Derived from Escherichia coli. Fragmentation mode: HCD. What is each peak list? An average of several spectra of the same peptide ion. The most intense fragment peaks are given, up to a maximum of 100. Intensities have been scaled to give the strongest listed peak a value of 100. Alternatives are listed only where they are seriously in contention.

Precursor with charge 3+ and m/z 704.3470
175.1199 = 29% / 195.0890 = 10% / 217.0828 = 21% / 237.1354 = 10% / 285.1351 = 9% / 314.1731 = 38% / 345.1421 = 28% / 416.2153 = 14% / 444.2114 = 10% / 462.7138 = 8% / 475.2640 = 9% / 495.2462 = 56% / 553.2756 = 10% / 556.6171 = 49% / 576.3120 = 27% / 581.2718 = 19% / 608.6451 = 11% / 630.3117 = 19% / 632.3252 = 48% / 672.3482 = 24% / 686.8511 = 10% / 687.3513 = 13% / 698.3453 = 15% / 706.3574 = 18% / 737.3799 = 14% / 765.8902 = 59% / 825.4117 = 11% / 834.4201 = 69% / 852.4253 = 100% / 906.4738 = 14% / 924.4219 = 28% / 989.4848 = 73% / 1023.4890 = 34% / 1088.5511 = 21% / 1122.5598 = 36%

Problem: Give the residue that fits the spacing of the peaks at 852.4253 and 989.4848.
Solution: The spacing comes out at 137.0595. That corresponds to histidine (H), residue mass 137.0589.

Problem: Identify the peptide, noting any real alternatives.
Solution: TDAGVHGTGQVVHFETTAQR (confidence 99%)

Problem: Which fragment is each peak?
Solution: 175.1199 -> y1, 195.0890 -> HG internal, 217.0828 -> b2, 237.1354 -> VH internal, 285.1351 -> HF internal, 345.1421 -> b4, 416.2153 -> a5, 444.2114 -> b5, 462.7138 -> b10++, 475.2640 -> y4, 495.2462 -> y8++, 553.2756 -> b12-NH3++, 576.3120 -> y5, 581.2718 -> b6, 608.6451 -> y17+++, 630.3117 -> b13++, 632.3252 -> y18+++, 686.8511 -> y12++, 687.3513 -> y6-H2O, 698.3453 -> precursor-H2O+++, 737.3799 -> y13++, 765.8902 -> y14++, 825.4117 -> y15-H2O++, 834.4201 -> y15++, 852.4253 -> y7, 924.4219 -> b10, 989.4848 -> y8, 1023.4890 -> b11, 1088.5511 -> y9, 1122.5598 -> b12